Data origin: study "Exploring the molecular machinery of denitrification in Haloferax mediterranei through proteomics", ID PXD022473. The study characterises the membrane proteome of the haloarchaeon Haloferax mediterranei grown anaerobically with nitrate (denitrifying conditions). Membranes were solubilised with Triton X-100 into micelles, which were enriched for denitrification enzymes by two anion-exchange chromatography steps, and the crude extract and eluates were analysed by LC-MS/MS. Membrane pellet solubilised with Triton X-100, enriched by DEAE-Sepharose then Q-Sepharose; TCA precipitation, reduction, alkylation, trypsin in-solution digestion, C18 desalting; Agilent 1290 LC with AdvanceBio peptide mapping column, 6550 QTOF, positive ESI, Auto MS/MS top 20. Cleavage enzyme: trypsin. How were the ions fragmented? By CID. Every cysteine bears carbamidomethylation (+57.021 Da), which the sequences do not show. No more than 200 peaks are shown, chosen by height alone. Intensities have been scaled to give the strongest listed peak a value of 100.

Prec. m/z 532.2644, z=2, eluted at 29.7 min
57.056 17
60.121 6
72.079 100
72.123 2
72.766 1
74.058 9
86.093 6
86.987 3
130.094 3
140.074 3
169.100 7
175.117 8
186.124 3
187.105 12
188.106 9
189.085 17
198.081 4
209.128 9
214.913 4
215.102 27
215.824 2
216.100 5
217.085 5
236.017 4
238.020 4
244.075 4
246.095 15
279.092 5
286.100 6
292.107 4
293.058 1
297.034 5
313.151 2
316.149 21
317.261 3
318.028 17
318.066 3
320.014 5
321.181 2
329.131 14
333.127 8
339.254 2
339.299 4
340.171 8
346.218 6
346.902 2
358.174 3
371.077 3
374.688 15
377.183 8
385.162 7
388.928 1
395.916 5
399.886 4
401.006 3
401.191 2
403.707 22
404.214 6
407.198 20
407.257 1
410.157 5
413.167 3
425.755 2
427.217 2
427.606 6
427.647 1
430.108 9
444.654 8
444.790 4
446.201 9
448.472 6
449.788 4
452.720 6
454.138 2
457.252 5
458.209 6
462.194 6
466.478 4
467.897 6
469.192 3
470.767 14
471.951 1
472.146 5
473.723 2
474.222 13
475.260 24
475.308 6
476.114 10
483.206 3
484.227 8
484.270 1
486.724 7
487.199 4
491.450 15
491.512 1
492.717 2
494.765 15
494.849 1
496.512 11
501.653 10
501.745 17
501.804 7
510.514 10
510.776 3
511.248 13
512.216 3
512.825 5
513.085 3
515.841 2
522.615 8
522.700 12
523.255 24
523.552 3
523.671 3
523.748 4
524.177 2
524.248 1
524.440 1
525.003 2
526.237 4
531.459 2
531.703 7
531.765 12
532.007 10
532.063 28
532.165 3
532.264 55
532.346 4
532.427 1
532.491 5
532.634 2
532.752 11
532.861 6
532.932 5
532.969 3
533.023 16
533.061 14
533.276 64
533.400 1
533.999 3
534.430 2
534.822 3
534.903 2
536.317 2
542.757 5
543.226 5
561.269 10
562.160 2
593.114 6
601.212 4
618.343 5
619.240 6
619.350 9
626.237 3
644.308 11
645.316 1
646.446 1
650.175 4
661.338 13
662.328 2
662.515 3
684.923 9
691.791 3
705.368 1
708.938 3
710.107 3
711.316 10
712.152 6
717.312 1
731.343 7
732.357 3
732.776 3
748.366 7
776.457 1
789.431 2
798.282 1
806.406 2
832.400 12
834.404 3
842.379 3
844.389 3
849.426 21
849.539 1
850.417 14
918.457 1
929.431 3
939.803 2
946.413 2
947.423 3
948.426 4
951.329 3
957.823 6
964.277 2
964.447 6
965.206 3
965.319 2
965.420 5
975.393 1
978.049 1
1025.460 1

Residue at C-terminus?
Arginine, written R.

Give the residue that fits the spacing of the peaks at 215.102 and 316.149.
Here the gap is 101.047, a match for threonine (T) with its residue mass of 101.048.

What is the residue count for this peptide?
A total of 8 residues.

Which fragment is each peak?
y1 = 175.117, y2 = 346.218, y3 = 475.260, y4 = 661.338, y5 = 748.366, y5++ = 374.688, y7 = 964.447, b2 = 215.102, b3 = 316.149, y3-H2O = 457.252, y4-NH3 = 644.308, y5-NH3 = 731.343, y7-NH3 = 947.423, y7-H2O++ = 473.723, a2 = 187.105, parent-H2O++ = 523.255, parent-NH3++ = 523.748, imm V = 72.079, parent-NH3++ isotope = 524.248, y4-NH3 isotope = 645.316

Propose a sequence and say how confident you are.
VDTSWEK[Carbamyl]R
Probability correct: 0.90

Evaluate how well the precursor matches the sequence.
Compared with the calculated m/z (532.2620), the error amounts to +4.5 ppm.